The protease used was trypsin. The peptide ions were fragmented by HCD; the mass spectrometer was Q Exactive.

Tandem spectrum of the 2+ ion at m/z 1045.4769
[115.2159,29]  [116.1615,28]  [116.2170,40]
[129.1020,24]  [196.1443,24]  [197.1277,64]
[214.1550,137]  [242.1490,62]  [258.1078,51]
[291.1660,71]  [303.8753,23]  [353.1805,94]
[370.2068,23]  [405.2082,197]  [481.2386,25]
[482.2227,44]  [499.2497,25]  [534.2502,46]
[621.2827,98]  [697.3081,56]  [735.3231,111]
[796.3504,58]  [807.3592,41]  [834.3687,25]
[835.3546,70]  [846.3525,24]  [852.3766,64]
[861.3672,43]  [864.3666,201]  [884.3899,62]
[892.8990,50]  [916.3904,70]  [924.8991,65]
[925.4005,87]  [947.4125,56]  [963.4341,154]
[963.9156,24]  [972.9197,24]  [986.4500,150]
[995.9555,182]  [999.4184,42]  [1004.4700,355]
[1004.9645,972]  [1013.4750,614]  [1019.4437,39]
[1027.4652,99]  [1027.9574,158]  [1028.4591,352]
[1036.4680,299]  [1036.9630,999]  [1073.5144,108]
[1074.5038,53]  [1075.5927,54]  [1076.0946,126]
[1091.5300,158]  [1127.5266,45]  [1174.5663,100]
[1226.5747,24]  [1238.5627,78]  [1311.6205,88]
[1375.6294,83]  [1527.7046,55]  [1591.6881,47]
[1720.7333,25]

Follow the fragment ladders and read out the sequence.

The 2+ precursor at m/z 1045.4769 corresponds to a neutral mass of 2088.939 Da.

Reading from the C-terminal end, the y series starts at water plus a proton (19.018):
y? 291.1660: +272.1482 = an unresolved gap
y? 405.2082: +114.0422 = N
y? 534.2502: +129.0420 = E
y? 621.2827: +87.0325 = S
y? 735.3231: +114.0404 = N
y? 864.3666: +129.0435 = E
y? 963.4341: +99.0675 = V
y? 1091.5300: +128.0959 = K
y? 1238.5627: +147.0327 = M(+15.99)
y? 1375.6294: +137.0667 = H
y? 1591.6881: +216.0587 = a mass that would fit D + T, or E + S
y? 1720.7333: +129.0452 = E
MH+ minus the last y ion: 369.21 = an unresolved gap

b ions: N-terminus first, starting mass one proton (1.007):
b2 242.1490: +241.1417 = a mass that would fit L/I + Q
b3 370.2068: +128.0578 = Q
b4 499.2497: +129.0429 = E
b? 852.3766: +353.1269 = an unresolved gap
b? 999.4184: +147.0418 = M(+15.99)
b? 1226.5747: +227.1563 = a mass that would fit A + R, or K + V

These steps get as far as {241.1417}QE{216.0587}HM[Oxidation]KVENSEN{272.1482}, leaving the gaps open.

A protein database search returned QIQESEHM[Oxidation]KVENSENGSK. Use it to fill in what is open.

- QI: calculated 241.143, observed 241.1417
- SE: calculated 216.075, observed 216.0587
- GSK: calculated 272.148, observed 272.1482
The whole peptide comes to 2088.938 Da, against 2088.939 measured.

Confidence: very high, 99%
Ions assigned: 291.1660: y3, 405.2082: y4, 534.2502: y5, 621.2827: y6, 735.3231: y7, 864.3666: y8, 963.4341: y9, 482.2227: y9++, 1091.5300: y10, 1238.5627: y11, 1375.6294: y12, 1591.6881: y14, 796.3504: y14++, 1720.7333: y15, 924.8991: y16++, 242.1490: b2, 370.2068: b3, 499.2497: b4, 852.3766: b7, 999.4184: b8, 1226.5747: b10, 129.1020: y1-H2O, 846.3525: y8-H2O, 1073.5144: y10-H2O, 1074.5038: y10-NH3, 1174.5663: y11-CH4SO, 1311.6205: y12-CH4SO, 1527.7046: y14-CH4SO, 892.8990: y16-CH4SO++, 916.3904: y16-NH3++, 972.9197: y17-NH3++, 353.1805: b3-NH3, 481.2386: b4-H2O, 697.3081: b6-H2O, 834.3687: b7-H2O, 835.3546: b7-NH3, 963.9156: b17-NH3++, 214.1550: a2, 1013.4750: precursor-CH4SO++, 1036.4680: precursor-H2O++, 1036.9630: precursor-NH3++, 258.1078: QE internal, 925.4005: y16++ M+1